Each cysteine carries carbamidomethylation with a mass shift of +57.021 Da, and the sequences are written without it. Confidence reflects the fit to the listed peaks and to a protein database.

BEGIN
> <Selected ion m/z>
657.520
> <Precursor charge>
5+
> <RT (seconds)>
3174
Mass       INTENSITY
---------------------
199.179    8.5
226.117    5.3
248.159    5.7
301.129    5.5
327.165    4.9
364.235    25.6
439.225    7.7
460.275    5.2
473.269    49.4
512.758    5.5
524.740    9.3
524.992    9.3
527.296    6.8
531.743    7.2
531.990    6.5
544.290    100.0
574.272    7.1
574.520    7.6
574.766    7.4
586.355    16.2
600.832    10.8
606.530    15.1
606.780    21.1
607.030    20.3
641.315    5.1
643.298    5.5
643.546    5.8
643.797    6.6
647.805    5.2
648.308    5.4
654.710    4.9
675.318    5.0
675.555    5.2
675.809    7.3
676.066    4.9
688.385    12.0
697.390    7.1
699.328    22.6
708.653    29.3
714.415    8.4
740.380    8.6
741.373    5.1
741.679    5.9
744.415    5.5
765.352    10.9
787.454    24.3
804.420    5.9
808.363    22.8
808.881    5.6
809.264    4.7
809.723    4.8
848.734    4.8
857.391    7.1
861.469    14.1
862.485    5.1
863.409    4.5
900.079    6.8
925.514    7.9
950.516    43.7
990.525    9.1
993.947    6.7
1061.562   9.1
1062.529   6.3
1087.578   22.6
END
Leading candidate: AREHFVHFLTQCHCYHVAEFQLPQTK
Estimated probability: 0.99
Modified residues: only the fixed ones
Formula: C148H215N43O39S2
Calculated mass: 3282.5604 Da
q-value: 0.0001
Protein match: Immunoglobulin-binding protein 1 (Igbp1, Q61249)
Taxon: Mus musculus
Explained peaks: 248.16 y2+, 473.27 y4+, 586.36 y5+, 714.42 y6+, 990.53 y8+, 1061.56 y9+, 848.73 y20+++, 641.32 b5+, 740.38 b6+, 439.23 b7++, 512.76 b8++, 993.95 b15++, 708.65 b16+++, 741.68 b17+++, 765.35 b18+++, 808.36 b19+++, 857.39 b20+++, 900.08 b21+++, 697.39 y6-NH3+, 327.17 internal-PQT

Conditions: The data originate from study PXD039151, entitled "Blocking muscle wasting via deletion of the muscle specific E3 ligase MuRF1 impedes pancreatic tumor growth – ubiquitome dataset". This sample is of Mus musculus origin. Sample conditions: material: tibialis anterior muscle (pooled); extract: diGly (K-ε-GG) ubiquitin remnant peptide enrichment. Proteins were proteolysed with trypsin. Fragmentation by HCD; spectra measured on Orbitrap Fusion Lumos.